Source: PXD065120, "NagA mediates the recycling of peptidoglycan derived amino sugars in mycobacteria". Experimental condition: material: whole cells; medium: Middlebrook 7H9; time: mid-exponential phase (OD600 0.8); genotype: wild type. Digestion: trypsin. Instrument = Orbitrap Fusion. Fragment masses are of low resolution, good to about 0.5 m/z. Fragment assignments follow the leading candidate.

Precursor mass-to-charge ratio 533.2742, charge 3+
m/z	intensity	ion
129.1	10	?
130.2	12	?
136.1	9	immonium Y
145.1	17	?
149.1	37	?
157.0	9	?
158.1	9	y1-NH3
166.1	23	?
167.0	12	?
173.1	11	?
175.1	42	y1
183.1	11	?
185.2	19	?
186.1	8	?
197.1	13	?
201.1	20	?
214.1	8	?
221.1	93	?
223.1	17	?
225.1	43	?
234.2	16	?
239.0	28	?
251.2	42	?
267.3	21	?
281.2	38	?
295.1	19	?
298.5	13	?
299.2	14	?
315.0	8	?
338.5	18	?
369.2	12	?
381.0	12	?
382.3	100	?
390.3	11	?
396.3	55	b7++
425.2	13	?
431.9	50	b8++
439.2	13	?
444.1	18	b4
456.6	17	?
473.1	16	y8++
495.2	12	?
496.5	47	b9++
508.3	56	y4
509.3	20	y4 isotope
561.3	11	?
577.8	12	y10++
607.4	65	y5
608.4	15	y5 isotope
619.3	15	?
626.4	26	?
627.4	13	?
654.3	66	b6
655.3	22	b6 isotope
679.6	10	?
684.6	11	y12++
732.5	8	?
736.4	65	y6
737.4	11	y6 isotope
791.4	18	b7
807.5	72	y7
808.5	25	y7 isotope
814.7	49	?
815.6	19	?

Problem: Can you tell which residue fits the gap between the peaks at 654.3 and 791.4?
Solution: The match is histidine (H): gap 137.1, residue mass 137.1.

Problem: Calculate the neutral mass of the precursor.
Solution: It comes to 1596.801 Da, via (m/z − 1.00728) × 3.

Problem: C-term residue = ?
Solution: Arginine, symbol R.

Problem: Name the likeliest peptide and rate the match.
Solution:
* DDGRPLHAEVGYIR, probability 0.99